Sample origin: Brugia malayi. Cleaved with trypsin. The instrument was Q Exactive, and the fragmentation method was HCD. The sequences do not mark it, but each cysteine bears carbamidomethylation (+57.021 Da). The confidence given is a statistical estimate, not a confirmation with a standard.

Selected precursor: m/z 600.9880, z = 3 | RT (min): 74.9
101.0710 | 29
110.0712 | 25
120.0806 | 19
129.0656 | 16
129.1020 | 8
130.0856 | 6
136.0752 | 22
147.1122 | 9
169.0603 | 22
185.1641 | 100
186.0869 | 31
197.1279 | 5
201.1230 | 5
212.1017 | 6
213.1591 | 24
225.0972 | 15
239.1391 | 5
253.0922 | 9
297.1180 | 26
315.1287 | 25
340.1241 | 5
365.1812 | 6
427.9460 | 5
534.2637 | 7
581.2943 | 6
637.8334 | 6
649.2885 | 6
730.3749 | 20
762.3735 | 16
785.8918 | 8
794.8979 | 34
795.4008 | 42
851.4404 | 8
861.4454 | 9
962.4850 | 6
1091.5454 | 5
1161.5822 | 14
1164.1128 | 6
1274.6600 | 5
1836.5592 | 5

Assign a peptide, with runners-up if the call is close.
- VLEGQIAQTVLDHSYK (99%)

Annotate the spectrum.
185.1641 → a(2)
795.4008 → y(14)++ 13C
794.8979 → y(14)++
186.0869 → GQ internal
101.0710 → immonium Q
297.1180 → EGQ-H2O internal
110.0712 → immonium H
315.1287 → EGQ internal
213.1591 → b(2)
136.0752 → immonium Y
730.3749 → y(13)++
762.3735 → y(6)
225.0972 → HS internal
1161.5822 → y(10)
147.1122 → y(1)
253.0922 → DH internal
861.4454 → y(7)
785.8918 → y(14)-H2O++
851.4404 → y(15)++
129.1020 → y(1)-H2O
534.2637 → y(4)
581.2943 → y(10)++
649.2885 → y(5)
962.4850 → y(8)
637.8334 → y(11)++
130.0856 → y(1)-NH3
1274.6600 → y(11)
340.1241 → DHS internal
201.1230 → TV internal

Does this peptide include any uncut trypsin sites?
There are none.

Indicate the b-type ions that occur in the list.
b2.

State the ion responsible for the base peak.
Identity of m/z 185.1641: a(2) - the first 2 residues (VL), charge 1+, minus CO.